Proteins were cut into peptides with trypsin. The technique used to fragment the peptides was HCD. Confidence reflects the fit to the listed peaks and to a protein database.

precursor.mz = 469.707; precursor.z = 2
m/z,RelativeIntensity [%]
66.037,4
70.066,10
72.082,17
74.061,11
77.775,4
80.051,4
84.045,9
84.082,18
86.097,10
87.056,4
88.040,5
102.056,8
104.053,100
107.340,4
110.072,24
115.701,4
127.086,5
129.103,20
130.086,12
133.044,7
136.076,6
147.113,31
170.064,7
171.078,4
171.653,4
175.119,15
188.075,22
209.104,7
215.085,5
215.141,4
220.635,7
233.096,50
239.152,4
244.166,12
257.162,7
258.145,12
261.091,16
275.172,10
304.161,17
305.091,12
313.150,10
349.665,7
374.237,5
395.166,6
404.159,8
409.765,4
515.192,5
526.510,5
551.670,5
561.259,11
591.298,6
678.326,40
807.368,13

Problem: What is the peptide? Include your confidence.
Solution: {"MESGC(cam)VQK": "99%"}

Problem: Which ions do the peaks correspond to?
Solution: {"147.113": "y1", "275.172": "y2", "374.237": "y3", "591.298": "y5", "678.326": "y6", "807.368": "y7", "261.091": "b2", "129.103": "y1-H2O", "130.086": "y1-NH3", "257.162": "y2-H2O", "258.145": "y2-NH3", "233.096": "a2", "305.091": "int SGC(cam)", "404.159": "int SGC(cam)V", "72.082": "imm V", "84.045": "imm E-H2O", "84.082": "imm K-NH3", "102.056": "imm E", "104.053": "imm M", "133.044": "imm C(cam)"}

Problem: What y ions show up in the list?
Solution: y1, y2, y3, y5, y6 and y7.

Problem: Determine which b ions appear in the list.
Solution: b2.

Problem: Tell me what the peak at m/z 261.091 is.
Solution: For m/z 261.091, the assignment is b2: the first 2 residues (ME), charge 1+.